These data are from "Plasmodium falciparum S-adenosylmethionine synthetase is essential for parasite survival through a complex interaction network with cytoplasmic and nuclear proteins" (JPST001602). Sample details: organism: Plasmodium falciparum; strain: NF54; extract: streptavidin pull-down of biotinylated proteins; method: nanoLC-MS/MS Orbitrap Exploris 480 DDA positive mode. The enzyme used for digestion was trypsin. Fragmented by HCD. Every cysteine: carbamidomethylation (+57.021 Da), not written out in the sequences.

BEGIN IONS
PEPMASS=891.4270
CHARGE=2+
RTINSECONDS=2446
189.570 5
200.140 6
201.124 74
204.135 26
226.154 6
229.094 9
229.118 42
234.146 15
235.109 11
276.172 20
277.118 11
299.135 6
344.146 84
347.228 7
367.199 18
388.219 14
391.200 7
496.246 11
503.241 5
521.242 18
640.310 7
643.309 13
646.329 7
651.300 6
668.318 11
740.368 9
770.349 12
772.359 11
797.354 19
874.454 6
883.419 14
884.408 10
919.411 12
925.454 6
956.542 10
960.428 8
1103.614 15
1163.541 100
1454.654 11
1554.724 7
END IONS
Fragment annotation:
204.135  y2 +GK
367.199  y3 +Y
496.246  y4 +E
643.309  y5 +F
772.359  y6 +E
919.411  y7 +F
1163.541  y9 +PF
646.329  y10++ +K
229.118  b2 +DI
344.146  b3 +D
201.124  a2
226.154  int(KP)
276.172  int(FK)
277.118  int(FE)
391.200  int(DFK)
521.242  int(PFFE)
797.354  int(PFFEFE)
Putative IDs:
* DIDFKPFFEFEYGK (firm)
Molecular formula: C88H116N16O24
Calculated monoisotopic mass: 1780.8348 Da
Matched intensity: 69%
Bonds covered: 10 of 13
Residues the ladder does not order: D1-I2, P6-F7, G13-K14
Probably mixed in: KTDDYFIIDDNNIFDNGPIIISK (3+, m/z 890.78): y2 234.146, y3 347.228, b7 883.419, y9 956.542, y10 1103.614, b12 1454.654